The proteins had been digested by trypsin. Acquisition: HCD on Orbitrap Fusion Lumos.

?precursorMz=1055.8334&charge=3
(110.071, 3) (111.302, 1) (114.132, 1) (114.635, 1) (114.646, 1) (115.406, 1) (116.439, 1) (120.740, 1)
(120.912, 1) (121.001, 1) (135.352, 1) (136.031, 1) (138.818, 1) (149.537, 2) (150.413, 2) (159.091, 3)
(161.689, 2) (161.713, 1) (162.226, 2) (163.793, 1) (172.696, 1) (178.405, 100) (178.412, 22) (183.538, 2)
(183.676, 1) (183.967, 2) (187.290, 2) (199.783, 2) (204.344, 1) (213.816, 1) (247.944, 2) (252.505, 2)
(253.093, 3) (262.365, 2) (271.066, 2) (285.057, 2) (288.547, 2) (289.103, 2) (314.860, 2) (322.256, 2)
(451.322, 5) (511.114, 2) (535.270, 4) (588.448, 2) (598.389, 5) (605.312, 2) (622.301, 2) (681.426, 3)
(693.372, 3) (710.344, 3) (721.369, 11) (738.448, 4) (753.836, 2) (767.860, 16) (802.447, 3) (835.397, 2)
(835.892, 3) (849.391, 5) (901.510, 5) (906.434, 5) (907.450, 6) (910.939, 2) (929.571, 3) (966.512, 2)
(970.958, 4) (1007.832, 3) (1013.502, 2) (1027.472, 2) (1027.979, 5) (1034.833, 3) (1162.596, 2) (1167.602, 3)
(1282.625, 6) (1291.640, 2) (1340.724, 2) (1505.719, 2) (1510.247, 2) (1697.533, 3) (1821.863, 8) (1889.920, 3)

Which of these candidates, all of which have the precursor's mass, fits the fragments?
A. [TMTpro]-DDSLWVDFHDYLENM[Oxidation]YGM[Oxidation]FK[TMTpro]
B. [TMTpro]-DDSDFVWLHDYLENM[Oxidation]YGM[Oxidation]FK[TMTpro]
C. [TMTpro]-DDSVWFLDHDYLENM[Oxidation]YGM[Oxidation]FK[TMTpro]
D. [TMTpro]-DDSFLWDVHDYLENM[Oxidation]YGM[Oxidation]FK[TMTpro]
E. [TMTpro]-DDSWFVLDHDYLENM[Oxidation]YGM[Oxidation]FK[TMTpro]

The peptide is [TMTpro]-DDSVWFLDHDYLENM[Oxidation]YGM[Oxidation]FK[TMTpro] (C). Match counts for b and y ions: 10 for A, 10 for B, 13 for C, 10 for D and 11 for E.

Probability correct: 99%
Assignments:
110.071  imm H
159.091  imm W
451.322  y1
535.270  b2
598.389  y2
622.301  b3
681.426  y3-CH4SO
693.372  a4
710.344  b9++
721.369  b4
738.448  y4-CH4SO
767.860  b10++
802.447  y4
849.391  b11++
901.510  y5-CH4SO
907.450  b5
1027.472  b14++
1162.596  y7-CH4SO
1167.602  b7
1282.625  b8
1291.640  y8-CH4SO